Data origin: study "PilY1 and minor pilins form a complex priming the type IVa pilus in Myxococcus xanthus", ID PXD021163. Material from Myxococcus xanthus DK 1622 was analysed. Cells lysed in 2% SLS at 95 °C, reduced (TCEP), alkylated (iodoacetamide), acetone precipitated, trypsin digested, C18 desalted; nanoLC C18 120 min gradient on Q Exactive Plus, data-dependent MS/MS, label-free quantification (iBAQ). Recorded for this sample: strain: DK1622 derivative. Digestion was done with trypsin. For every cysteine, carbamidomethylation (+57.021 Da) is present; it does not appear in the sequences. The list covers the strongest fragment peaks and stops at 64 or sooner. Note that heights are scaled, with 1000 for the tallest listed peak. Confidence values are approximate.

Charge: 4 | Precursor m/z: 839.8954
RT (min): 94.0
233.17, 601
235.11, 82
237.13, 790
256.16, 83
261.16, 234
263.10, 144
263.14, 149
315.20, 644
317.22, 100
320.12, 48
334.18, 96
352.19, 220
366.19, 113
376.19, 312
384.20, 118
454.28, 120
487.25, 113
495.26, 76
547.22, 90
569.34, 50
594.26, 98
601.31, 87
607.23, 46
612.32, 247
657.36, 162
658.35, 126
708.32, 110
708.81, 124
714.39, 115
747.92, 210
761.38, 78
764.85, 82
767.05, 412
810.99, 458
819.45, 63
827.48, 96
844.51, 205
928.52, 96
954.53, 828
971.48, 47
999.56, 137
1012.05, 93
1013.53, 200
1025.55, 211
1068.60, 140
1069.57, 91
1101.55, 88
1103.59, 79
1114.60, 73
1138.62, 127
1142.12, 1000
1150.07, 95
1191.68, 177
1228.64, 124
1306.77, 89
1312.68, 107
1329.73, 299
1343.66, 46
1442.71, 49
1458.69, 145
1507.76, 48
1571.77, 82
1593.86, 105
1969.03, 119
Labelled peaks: 317.22 (y3), 454.28 (y4), 601.31 (y5), 714.39 (y6), 827.48 (y7), 928.52 (y8), 999.56 (y9), 1114.60 (y10), 1228.64 (y12), 1343.66 (y13), 1458.69 (y14), 1571.77 (y15), 261.16 (b2), 376.19 (b3), 233.17 (a2), 320.12 (int DFG)
Peptide call: IFDFGPAGSDHEGPNMILDDGGDATLLM(ox)HLGK 0.90
Modified residues: oxidation on M28; Molecular formula: C146H222N38O49S2; Share of listed intensity explained: 21%; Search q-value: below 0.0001; Protein's organism: Myxococcus xanthus; Stretches of unproven order: I1-F2, F4-I17, L30-K32